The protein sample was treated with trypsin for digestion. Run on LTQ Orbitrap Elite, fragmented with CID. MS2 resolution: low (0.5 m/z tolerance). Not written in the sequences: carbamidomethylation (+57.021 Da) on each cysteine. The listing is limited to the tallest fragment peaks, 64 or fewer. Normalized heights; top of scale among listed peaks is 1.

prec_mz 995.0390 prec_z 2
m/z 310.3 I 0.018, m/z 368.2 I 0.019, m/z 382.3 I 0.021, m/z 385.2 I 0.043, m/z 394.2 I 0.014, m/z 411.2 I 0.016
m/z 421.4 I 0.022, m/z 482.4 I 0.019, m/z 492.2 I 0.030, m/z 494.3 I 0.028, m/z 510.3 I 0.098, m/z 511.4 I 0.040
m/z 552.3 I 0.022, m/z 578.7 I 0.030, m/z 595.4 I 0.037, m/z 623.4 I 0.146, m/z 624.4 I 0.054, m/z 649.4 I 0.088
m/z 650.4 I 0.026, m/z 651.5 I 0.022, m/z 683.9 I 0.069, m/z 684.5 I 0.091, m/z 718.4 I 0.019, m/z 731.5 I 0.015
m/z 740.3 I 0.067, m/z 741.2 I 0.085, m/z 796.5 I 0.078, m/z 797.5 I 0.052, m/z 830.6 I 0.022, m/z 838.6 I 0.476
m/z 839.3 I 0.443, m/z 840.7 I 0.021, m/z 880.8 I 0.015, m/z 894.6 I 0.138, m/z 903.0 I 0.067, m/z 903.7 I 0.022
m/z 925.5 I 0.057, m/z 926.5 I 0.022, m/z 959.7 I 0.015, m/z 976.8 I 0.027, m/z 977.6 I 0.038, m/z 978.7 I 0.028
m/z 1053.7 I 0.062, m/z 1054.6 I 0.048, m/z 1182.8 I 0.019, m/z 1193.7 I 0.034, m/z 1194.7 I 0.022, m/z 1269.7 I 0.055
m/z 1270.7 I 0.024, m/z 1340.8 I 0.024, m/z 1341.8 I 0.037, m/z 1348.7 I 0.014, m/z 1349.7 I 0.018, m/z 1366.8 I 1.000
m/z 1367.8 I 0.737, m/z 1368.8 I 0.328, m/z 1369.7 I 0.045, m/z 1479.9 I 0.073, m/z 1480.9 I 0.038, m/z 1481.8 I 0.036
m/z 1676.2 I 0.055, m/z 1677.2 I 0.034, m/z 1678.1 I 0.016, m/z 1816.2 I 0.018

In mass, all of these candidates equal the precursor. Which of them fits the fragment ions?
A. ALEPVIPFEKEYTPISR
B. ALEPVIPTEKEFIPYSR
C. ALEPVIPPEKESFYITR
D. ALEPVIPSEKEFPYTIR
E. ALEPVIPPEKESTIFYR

The answer is ALEPVIPSEKEFPYTIR, option D. Matched b and y ions by option: 12 for A, 12 for B, 13 for C, 20 for D and 12 for E.

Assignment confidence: 99%
Annotation:
b4: 411.2
a5: 482.4
b5: 510.3
b5 iso1: 511.4
y4: 552.3
a6: 595.4
b6: 623.4
b6 iso1: 624.4
y5: 649.4
y5 iso1: 650.4
y11++: 683.9
y6: 796.5
y6 iso1: 797.5
y14++: 838.6
y15++: 903.0
y7: 925.5
y7 iso1: 926.5
y8: 1053.7
y8 iso1: 1054.6
b11: 1193.7
b11 iso1: 1194.7
y10: 1269.7
y10 iso1: 1270.7
b12: 1340.8
y11-H2O: 1348.7
y11-NH3: 1349.7
y11: 1366.8
y11 iso1: 1367.8
y12: 1479.9
y12 iso1: 1480.9